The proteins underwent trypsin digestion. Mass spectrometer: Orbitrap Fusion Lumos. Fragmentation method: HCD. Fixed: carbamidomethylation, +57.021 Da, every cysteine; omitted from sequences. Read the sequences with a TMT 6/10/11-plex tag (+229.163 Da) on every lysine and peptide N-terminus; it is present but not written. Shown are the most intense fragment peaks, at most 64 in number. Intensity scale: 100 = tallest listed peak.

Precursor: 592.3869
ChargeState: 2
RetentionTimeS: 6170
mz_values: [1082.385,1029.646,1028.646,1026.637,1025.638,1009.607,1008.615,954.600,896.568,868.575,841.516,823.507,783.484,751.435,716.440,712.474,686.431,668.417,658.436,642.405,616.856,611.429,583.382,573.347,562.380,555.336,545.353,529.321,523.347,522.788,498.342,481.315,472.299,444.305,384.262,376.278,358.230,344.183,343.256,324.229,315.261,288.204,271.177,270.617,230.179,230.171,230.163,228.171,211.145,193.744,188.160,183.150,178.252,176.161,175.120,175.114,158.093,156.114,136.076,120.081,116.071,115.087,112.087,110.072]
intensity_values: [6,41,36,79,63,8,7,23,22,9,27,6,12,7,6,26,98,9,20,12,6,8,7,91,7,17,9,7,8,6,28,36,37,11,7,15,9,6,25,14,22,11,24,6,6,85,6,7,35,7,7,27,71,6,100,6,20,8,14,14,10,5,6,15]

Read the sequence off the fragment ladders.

The neutral mass of the precursor (m/z 592.3869, 2+) is 1182.759 Da.

In the y series, reading runs from the C-terminus and begins at water plus a proton (19.018):
y1 175.120: +156.102 = R
y2 288.204: +113.084 = L/I
y4 498.342: +210.138 = a mass that would fit L/I + P
y5 611.429: +113.087 = L/I
y6 712.474: +101.045 = T
y7 841.516: +129.042 = E
Remainder from the last y ion to MH+: 342.25 = L/I with the terminal +229.16

Series: b; read from: N-terminus; start: a proton (1.007):
b1 343.256: +342.249 = L/I with the terminal +229.16
b2 472.299: +129.043 = E
b3 573.347: +101.048 = T
b4 686.431: +113.084 = L/I
b5 783.484: +97.053 = P
b6 896.568: +113.084 = L/I
Delta (MH+ - H2O - last b): 269.19 = a mass that would fit L/I + R

The peptide matched here is LETIPLLR; its mass is calculated as 1182.754 Da. The masses do not tell L from I, so that choice is not read from the ladders.

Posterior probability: 0.99
Fragment matches:
| m/z | ion |
|---|---|
| 112.09 | immonium R-NH3 |
| 158.09 | y1-NH3 |
| 175.12 | y1 |
| 183.15 | IP-CO internal |
| 211.15 | IP internal |
| 230.17 | cleaved tag |
| 271.18 | y2-NH3 |
| 288.20 | y2 |
| 315.26 | a1 |
| 324.23 | IPL internal |
| 343.26 | b1 |
| 344.18 | ETI internal |
| 384.26 | y3-NH3 |
| 444.31 | a2 |
| 472.30 | b2 |
| 481.32 | y4-NH3 |
| 498.34 | y4 |
| 545.35 | a3 |
| 555.34 | b3-H2O |
| 573.35 | b3 |
| 583.38 | precursor-H2O^2 |
| 611.43 | y5 |
| 658.44 | a4 |
| 668.42 | b4-H2O |
| 686.43 | b4 |
| 712.47 | y6 |
| 783.48 | b5 |
| 823.51 | y7-H2O |
| 841.52 | y7 |
| 868.58 | a6 |
| 896.57 | b6 |